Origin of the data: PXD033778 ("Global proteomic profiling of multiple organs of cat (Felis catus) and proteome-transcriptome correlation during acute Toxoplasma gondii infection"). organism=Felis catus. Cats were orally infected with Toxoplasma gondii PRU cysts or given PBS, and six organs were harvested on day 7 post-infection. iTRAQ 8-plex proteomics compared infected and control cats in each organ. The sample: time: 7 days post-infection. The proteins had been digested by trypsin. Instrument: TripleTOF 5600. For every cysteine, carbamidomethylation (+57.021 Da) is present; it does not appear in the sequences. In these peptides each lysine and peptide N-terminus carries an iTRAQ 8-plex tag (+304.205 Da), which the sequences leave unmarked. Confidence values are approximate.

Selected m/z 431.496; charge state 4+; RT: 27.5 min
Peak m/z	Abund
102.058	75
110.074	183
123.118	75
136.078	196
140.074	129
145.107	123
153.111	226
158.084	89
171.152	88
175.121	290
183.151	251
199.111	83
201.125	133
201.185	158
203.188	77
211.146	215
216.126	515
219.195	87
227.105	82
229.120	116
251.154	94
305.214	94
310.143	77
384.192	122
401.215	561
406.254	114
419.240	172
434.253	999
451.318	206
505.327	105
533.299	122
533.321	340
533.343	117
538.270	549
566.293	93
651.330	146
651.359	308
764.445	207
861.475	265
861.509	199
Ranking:
- EVVETPLLHPER: almost certain, 99%
Formula: C70[13C]7H127N20[15N]O23; Intensity explained: 60%; Backbone bonds with an ion: 8 of 11; Protein: 26S proteasome regulatory subunit 7 (PSMC2, A0ABI7XUM1)
Ion assignments: y1 175.121, y3 401.215, y4 538.270, y5 651.359, y6 764.445, y7 861.509, b1 434.253, b2 533.321, y3-NH3 384.192, a1 406.254, a2 505.327, int. PL-CO 183.151, int. VE-CO 201.125, int. PL 211.146, int. PE 227.105, int. VE 229.120, imm(H) 110.074, cleaved tag 305.214